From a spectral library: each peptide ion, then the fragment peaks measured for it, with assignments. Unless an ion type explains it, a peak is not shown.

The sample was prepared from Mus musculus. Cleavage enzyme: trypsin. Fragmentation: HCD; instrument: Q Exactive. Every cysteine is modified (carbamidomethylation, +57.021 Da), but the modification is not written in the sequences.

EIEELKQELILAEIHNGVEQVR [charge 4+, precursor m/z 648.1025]
peak 215.139 I=999 <a2>
peak 682.867 I=963 <y12 2+>
peak 626.325 I=823 <y11 2+>
peak 801.420 I=647 <y7>
peak 469.744 I=582 <y8 2+>
peak 938.479 I=513 <y8>
peak 687.378 I=409 <y6>
peak 739.412 I=339 <y13 2+>
peak 981.486 I=337 <b8-H2O>
peak 314.171 I=312 <int. LAE>
peak 526.286 I=312 <y9 2+>
peak 110.072 I=291 <imm. H>
peak 483.208 I=286 <b4-H2O>
peak 259.092 I=255 <int. EE>
peak 499.286 I=247 <int. ELKQ>
peak 102.055 I=232 <a1>
peak 199.180 I=231 <int. LI-CO>
peak 243.134 I=214 <b2>
peak 590.807 I=209 <y10 2+>
peak 354.165 I=206 <b3-H2O>
peak 175.119 I=193 <y1>
peak 225.124 I=188 <b2-H2O>
peak 531.288 I=178 <y4>
peak 852.445 I=175 <b7-H2O>
peak 185.129 I=161 <int. LA>
peak 227.175 I=156 <int. LI>
peak 783.424 I=156 <y20 3+ M+1>
peak 1094.569 I=151 <b19 2+>
peak 596.290 I=142 <b5-H2O>
peak 241.082 I=136 <int. EE-H2O>
peak 999.492 I=135 <b8>
peak 581.800 I=126 <y10-H2O 2+>
peak 674.354 I=120 <y12-NH3 2+>
peak 795.957 I=117 <y14 2+>
peak 617.811 I=111 <y11-NH3 2+>
peak 251.150 I=108 <int. IH>
peak 1051.565 I=105 <y9>
peak 870.455 I=99 <b7>
peak 461.228 I=97 <y8-NH3 2+>
peak 402.245 I=96 <y3>
peak 386.203 I=90 <int. KQE>
peak 157.133 I=87 <int. LA-CO>
peak 783.091 I=87 <y20 3+>
peak 258.108 I=86 <int. QE>
peak 1112.582 I=86 <b9>
peak 242.186 I=82 <int. LK>
peak 1251.639 I=82 <y11>
peak 201.087 I=79 <int. AE>
peak 451.233 I=77 <int. AEIH>
peak 372.174 I=77 <b3>
peak 371.191 I=70 <int. QEL>
Confidence: 99%

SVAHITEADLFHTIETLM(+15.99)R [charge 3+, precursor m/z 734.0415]
peak 110.072 I=999 <imm. H>
peak 120.081 I=642 <imm. F>
peak 395.204 I=386 <b4>
peak 159.112 I=371 <a2>
peak 879.454 I=339 <y7>
peak 367.209 I=268 <a4>
peak 175.119 I=260 <y1>
peak 924.437 I=246 <b9>
peak 508.764 I=220 <y8 2+>
peak 187.107 I=203 <b2>
peak 846.908 I=180 <y14 2+>
peak 952.510 I=176 <y8-CH4SO>
peak 1037.515 I=174 <b10>
peak 508.289 I=167 <b5>
peak 499.755 I=158 <y8-H2O 2+>
peak 814.911 I=157 <y14-CH4SO 2+>
peak 903.451 I=155 <y15 2+>
peak 1016.507 I=154 <y8>
peak 251.149 I=142 <int. HI>
peak 838.401 I=140 <y14-NH3 2+>
peak 778.411 I=132 <y6>
peak 476.765 I=130 <y8-CH4SO 2+>
peak 665.321 I=129 <y5>
peak 1184.595 I=124 <b11>
peak 712.701 I=120 <parent-CH4SO 3+>
peak 601.325 I=112 <y5-CH4SO>
peak 223.155 I=109 <int. HI-CO>
peak 609.329 I=96 <b6>
peak 169.096 I=91 <b2-H2O>
Confidence: 99%

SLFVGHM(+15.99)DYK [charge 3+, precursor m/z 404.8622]
peak 173.128 I=999 <a2>
peak 120.081 I=553 <imm. F>
peak 129.102 I=322 <y1-H2O>
peak 219.149 I=299 <int. FV-CO>
peak 310.176 I=265 <y2>
peak 147.113 I=200 <y1>
peak 110.072 I=195 <imm. H>
peak 136.076 I=190 <imm. Y>
peak 201.123 I=164 <b2>
peak 130.086 I=133 <y1-NH3>
peak 702.319 I=121 <y6-CH4SO>
peak 766.317 I=119 <y6>
peak 383.662 I=62 <y6 2+>
peak 195.089 I=58 <int. GH>
peak 457.152 I=55 <int. GHM(+15.99)D>
peak 433.198 I=52 <y7 2+>
peak 247.144 I=48 <int. FV>
peak 572.234 I=38 <y4>
peak 292.165 I=31 <y2-H2O>
Confidence: 99%